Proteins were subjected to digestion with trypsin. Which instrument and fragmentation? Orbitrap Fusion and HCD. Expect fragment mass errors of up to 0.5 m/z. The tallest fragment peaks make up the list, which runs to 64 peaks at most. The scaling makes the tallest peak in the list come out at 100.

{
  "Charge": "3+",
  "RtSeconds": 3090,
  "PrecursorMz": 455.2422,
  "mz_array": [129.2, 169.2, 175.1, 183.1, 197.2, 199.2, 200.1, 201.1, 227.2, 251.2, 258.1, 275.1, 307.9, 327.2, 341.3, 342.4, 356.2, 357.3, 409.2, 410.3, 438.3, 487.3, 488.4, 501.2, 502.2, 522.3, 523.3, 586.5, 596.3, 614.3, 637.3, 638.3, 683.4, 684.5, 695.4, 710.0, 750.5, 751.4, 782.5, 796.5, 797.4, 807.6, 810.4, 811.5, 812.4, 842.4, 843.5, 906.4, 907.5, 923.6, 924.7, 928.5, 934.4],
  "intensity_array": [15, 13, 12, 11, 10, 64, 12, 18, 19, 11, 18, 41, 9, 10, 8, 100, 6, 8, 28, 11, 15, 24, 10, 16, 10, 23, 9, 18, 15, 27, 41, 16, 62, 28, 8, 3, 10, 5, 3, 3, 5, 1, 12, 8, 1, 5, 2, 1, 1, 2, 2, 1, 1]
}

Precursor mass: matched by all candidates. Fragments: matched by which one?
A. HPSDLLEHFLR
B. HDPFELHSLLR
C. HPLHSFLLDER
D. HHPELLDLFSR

Selected: D, HHPELLDLFSR. Series b and y, matched ions: 2 for A, 5 for B, 2 for C and 11 for D.

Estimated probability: 99%
What each peak is:
175.1	y_1
251.2	b_4^2+
275.1	b_2
307.9	b_5^2+
409.2	y_3
410.3	y_3 13C
501.2	b_4
522.3	y_4
523.3	y_4 13C
586.5	b_10-H2O^2+
596.3	b_5-H2O
614.3	b_5 or y_10^2+
637.3	y_5
638.3	y_5 13C
750.5	y_6
751.4	y_6 13C
842.4	b_7
843.5	b_7 13C